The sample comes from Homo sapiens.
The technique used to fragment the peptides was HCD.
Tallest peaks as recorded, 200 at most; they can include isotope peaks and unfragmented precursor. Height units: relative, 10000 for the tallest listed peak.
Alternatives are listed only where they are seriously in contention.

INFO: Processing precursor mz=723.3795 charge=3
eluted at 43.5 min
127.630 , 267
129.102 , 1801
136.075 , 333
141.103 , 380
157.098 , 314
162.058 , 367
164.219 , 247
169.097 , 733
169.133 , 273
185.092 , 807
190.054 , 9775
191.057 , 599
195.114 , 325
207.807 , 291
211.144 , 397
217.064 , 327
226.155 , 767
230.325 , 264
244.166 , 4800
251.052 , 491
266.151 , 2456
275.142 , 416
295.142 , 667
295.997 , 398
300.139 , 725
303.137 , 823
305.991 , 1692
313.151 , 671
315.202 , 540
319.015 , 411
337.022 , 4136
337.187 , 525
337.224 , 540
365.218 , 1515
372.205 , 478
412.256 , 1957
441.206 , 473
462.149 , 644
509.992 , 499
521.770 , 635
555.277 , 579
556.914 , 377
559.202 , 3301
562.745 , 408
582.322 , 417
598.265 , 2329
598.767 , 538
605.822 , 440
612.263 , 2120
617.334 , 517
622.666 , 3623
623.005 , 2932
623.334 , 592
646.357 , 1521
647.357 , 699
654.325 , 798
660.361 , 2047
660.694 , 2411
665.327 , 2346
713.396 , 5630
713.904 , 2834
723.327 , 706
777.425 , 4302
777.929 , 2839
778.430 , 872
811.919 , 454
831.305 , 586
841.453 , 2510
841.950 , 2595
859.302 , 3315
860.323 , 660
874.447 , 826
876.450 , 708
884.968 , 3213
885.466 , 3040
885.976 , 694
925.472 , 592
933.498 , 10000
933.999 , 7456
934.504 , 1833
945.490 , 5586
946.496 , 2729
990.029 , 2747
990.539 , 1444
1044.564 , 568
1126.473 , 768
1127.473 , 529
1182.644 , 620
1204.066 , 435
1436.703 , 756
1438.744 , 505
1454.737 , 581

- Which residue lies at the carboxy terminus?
  Lysine, i.e. K.

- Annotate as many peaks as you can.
  - y1-H2O+, 129.102
- internal-AP-CO, 141.103
- internal-PS-CO, 157.098
- a1+, 162.058
- internal-AP, 169.097
- internal-PS, 185.092
- b1+, 190.054
- b1+ iso1, 191.057
- internal-LP, 211.144
- y2-H2O+, 226.155
- y2+, 244.166
- internal-PAP, 266.151
- a2+, 275.142
- internal-PSQ-H2O, 295.142
- b2+, 303.137
- internal-PSQ, 313.151
- y3+, 315.202
- y4+, 412.256
- internal-PSQGA, 441.206
- y18+++, 622.666
- y18+++ iso1, 623.005
- y18+++ iso2, 623.334
- y6+, 646.357
- y6+ iso1, 647.357
- y19+++, 660.361
- y19+++ iso1, 660.694
- y13++, 713.396
- y13++ iso1, 713.904
- y15++, 777.425
- y15++ iso1, 777.929
- y15++ iso2, 778.430
- y16++, 841.453
- y16++ iso1, 841.950
- y17-NH3++, 876.450
- y17++, 884.968
- y17++ iso1, 885.466
- y18++, 933.498
- y18++ iso1, 933.999
- y18++ iso2, 934.504
- y19++, 990.029
- y19++ iso1, 990.539
- y10+, 1044.564

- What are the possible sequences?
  {"[Acetyl]-M[Oxidation]LPSQGAPQRPLSTFSPAPK": 0.99}